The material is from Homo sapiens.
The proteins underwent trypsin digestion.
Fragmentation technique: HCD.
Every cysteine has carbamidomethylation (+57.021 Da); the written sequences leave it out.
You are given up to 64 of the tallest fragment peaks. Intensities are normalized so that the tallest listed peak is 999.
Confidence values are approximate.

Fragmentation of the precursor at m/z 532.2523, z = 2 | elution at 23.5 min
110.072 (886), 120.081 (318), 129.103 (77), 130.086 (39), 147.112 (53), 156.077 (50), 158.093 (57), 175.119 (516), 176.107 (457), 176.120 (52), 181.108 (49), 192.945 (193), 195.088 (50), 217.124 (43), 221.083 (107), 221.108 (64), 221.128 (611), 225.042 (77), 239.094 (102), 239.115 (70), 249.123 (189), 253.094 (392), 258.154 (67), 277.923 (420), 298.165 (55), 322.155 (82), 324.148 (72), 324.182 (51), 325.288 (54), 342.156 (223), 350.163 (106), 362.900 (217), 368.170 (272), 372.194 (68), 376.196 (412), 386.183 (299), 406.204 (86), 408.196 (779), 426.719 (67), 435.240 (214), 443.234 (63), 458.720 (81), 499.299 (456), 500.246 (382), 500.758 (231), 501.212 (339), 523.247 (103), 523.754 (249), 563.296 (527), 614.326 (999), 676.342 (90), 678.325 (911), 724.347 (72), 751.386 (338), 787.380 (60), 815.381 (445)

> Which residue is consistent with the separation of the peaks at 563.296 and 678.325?
The gap amounts to 115.029; the matching residue is aspartate (D) at residue mass 115.027.

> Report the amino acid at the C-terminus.
It is arginine (R).

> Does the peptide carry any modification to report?
Yes, report oxidation on M7.

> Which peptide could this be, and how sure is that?
FTHDQIM(ox)R 0.99

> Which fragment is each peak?
614.326	y5-CH4SO
678.325	y5
110.072	H immonium
408.196	y6 2+
221.128	a2
563.296	y4
175.119	y1
499.299	y4-CH4SO
815.381	y6
376.196	y6-CH4SO 2+
253.094	internal HD
501.212	b4
751.386	y6-CH4SO
120.081	F immonium
386.183	b3
368.170	b3-H2O
435.240	y3
249.123	b2
523.247	parent-H2O 2+
322.155	y2
458.720	y7 2+
724.347	b6-H2O
239.115	internal TH
426.719	y7-CH4SO 2+
158.093	y1-NH3

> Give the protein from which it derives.
Akirin-1 (AKIRIN1, Q9H9L7), residues 174 to 181 (other genes whose proteins hold it: 1).